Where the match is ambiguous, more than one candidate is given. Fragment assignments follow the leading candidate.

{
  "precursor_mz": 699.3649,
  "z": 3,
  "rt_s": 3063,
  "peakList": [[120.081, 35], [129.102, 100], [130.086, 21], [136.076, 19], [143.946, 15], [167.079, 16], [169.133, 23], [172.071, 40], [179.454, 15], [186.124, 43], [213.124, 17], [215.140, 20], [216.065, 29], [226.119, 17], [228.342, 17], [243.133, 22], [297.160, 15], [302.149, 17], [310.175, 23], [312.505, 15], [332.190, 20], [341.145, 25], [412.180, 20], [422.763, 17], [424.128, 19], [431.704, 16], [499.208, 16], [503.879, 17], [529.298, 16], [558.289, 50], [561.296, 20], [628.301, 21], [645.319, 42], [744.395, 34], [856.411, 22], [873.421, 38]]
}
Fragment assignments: 332.190 y3 +NAK | 558.289 y5 +PE | 645.319 y6 +S | 744.395 y7 +V | 873.421 y8 +E | 172.071 b2 +GN | 129.102 y1-H2O | 130.086 y1-NH3 | 628.301 y6-NH3 | 856.411 y8-NH3 | 341.145 internal PEN | 412.180 internal PENA
Best match: GNVGKPWGSNIIEVSPENAK
Reliability: good
Monoisotopic mass: 2095.0698 Da
Mass error: +1.5 ppm
Matched intensity: 48%
Bond coverage: 6 of 19
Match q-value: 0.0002
Order taken from the database: G1-N2, V3-I12, P16-E17, N18-K20

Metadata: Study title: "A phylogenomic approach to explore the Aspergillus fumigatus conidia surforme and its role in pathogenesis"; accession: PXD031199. Sample details: material: conidial surface peptides (trypsin shaving); medium: potato dextrose agar. Proteins were subjected to digestion with trypsin. MS used: Q Exactive HF.